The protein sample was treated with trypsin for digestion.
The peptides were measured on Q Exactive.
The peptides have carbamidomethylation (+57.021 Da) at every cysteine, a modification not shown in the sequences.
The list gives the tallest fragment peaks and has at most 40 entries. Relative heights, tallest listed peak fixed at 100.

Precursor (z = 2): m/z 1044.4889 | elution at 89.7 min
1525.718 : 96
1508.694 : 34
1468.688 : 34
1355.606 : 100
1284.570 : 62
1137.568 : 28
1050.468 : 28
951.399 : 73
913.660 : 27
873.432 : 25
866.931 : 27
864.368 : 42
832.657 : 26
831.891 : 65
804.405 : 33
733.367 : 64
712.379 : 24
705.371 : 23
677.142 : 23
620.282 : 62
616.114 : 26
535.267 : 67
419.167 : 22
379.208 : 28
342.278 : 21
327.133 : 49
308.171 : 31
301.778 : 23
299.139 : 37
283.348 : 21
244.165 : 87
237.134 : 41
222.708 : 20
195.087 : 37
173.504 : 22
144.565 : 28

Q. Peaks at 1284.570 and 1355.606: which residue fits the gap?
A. Subtraction gives 71.036, which matches the residue mass of alanine (A) (71.037).

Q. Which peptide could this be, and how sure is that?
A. {"YYVHGIASFVSGMGCNTPK": 0.99}

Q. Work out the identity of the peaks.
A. int. HG = 195.087 | int. VH = 237.134 | y2 = 244.165 | a2 = 299.139 | int. HGI = 308.171 | b2 = 327.133 | int. HGIA = 379.208 | b5 = 620.282 | a6 = 705.371 | b6 = 733.367 | b7 = 804.405 | y16²⁺ = 831.891 | y8 = 864.368 | b8-H2O = 873.432 | y9 = 951.399 | y10 = 1050.468 | b10 = 1137.568 | y12 = 1284.570 | y13 = 1355.606 | y14 = 1468.688 | y15-NH3 = 1508.694 | y15 = 1525.718